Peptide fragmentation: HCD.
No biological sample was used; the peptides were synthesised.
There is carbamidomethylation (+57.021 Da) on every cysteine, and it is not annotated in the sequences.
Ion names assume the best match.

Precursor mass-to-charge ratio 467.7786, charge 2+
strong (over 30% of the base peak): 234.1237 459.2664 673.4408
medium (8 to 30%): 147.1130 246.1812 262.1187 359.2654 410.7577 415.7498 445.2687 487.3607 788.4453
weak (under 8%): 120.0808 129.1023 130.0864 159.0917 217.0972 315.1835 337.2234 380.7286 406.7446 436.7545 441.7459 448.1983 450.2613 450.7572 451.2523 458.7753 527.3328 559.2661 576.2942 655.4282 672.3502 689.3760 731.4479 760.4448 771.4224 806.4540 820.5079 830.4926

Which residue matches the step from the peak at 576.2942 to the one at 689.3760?
The separation is 113.0818, consistent with leucine or isoleucine (L/I) at residue mass 113.0841.

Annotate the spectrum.
- y1, 147.1130
- y2, 246.1812
- y3, 359.2654
- y4, 487.3607
- y5, 673.4408
- y5++, 337.2234
- y6, 820.5079
- y6++, 410.7577
- b2, 262.1187
- b3, 448.1983
- b4, 576.2942
- b5, 689.3760
- b6, 788.4453
- y1-H2O, 129.1023
- y1-NH3, 130.0864
- b4-NH3, 559.2661
- b5-NH3, 672.3502
- b6-NH3, 771.4224
- a2, 234.1237
- precursor-H2O++, 458.7753
- precursor-NH3++, 459.2664
- int(WK), 315.1835
- int(WKLV), 527.3328
- imm F, 120.0808
- imm W, 159.0917

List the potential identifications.
NFWKLVK
Match probability: 0.99

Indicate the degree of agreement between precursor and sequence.
Theoretical m/z = 467.7791, thus error = -1.0 ppm.